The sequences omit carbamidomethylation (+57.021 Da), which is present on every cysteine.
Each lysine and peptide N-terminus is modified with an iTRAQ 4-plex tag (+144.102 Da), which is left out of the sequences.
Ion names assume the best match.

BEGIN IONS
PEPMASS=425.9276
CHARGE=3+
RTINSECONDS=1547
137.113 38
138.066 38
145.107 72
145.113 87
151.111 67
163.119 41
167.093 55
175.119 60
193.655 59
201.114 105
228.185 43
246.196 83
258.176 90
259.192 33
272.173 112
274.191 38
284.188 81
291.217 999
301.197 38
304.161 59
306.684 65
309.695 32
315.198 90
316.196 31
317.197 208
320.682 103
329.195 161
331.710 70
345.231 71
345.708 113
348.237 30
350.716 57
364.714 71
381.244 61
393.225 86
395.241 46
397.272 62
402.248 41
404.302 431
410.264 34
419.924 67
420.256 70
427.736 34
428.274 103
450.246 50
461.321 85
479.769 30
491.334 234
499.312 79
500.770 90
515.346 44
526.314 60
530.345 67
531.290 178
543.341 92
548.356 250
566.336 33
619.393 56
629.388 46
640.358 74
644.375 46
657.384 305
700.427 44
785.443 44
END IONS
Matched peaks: 151.111: b(1)^2+, 272.173: b(3)^2+, 274.191: y(1)-17, 291.217: y(1), 301.197: y(5)-18^2+, 320.682: b(4)-17^2+, 329.195: b(4)^2+, 364.714: b(5)^2+, 393.225: b(6)^2+, 397.272: b(2)-17, 404.302: y(2), 419.924: parent-18^3+, 420.256: parent-17^3+, 427.736: b(7)-18^2+, 479.769: y(8)-17^2+, 491.334: y(3), 515.346: a(3), 526.314: b(3)-17, 530.345: y(4)-18, 543.341: b(3), 548.356: y(4), 619.393: y(5), 629.388: a(4), 640.358: b(4)-17, 657.384: b(4), 785.443: b(6)
Best hit: RLENAGSLK [almost certain, 99%]
Mass error: +4.7 ppm
Share of listed intensity explained: 58%
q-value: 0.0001
Protein match: Myosin light chain kinase, smooth muscle (MYLK, Q15746)
Protein positions: 1611-1619
Taxon: Homo sapiens
Observed mass: 1274.761 Da
Residues the ladder does not order: L2-E3

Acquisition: Sample source (organism): Homo sapiens. Conditions of this sample: material: brain vessel tissue; groups in itraq mix: control and three intracranial aneurysm subgroups (pooled). The protease used was trypsin. Fragmentation by HCD; spectra measured on LTQ Orbitrap.